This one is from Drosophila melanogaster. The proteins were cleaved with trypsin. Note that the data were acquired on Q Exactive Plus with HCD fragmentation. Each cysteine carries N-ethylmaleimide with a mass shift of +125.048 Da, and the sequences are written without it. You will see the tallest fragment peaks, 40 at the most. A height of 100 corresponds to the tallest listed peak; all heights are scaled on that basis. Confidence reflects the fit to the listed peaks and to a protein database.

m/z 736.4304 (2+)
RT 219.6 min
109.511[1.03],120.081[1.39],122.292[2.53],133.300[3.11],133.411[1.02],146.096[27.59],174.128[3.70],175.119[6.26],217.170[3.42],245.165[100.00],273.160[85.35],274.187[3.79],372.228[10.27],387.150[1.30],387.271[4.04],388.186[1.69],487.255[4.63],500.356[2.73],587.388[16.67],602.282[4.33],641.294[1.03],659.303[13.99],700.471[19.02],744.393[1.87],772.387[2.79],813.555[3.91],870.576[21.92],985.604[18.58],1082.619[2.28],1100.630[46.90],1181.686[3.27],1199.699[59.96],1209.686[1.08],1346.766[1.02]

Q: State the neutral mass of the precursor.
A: Taking the proton mass 1.00728 off the m/z and then multiplying by 2 gives 1470.846 Da.

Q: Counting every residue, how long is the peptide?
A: The peptide is 13 residues long.

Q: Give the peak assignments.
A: 175.119 = y1; 274.187 = y2; 387.271 = y3; 500.356 = y4; 587.388 = y5; 700.471 = y6; 813.555 = y7; 870.576 = y8; 985.604 = y9; 1100.630 = y10; 1199.699 = y11; 1346.766 = y12; 273.160 = b2; 372.228 = b3; 487.255 = b4; 602.282 = b5; 659.303 = b6; 772.387 = b7; 1082.619 = y10-H2O; 1181.686 = y11-H2O; 641.294 = b6-H2O; 245.165 = a2; 744.393 = a7; 387.150 = VDDG internal; 120.081 = Imm-F

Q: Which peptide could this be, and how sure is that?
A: (+26.02)-VFVDDGLISLIVR [strong, 85%]